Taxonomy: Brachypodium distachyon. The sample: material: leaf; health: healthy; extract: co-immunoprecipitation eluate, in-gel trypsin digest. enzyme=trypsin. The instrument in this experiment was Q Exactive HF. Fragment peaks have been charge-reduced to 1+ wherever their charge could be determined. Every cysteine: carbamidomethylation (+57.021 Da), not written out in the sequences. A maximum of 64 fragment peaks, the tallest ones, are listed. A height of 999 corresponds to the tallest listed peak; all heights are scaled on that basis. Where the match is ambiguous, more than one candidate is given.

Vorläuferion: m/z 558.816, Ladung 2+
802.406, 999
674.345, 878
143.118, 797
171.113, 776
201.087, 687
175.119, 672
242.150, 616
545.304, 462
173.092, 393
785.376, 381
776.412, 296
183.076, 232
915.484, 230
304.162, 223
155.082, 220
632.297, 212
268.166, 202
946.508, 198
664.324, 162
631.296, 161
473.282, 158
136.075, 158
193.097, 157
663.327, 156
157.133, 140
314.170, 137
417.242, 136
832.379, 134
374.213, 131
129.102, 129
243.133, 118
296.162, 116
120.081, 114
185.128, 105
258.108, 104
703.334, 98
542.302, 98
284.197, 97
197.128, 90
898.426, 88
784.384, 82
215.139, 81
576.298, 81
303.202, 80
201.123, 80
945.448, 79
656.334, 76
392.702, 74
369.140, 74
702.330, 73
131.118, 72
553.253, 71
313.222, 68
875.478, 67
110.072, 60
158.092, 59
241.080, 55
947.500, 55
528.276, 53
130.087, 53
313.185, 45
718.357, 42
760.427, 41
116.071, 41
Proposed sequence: AVAVLSGSEGVK - very high
PTMs: none; Molecular formula: C48H85N13O17; Calculated monoisotopic mass: 1115.6186 Da; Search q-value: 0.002; Taxon: Brachypodium distachyon; Order not shown by the fragments: A1-V2, G7-E9, G10-K12
Ion assignments: y(3) 303.202; y(6) 576.298; y(7) 663.327; y(8) 776.412; y(9) 875.478; y(10) 946.508; b(2) 171.113; b(3) 242.150; y(1)-H2O 129.102; y(1)-NH3 130.087; a(2) 143.118; AVL internal 284.197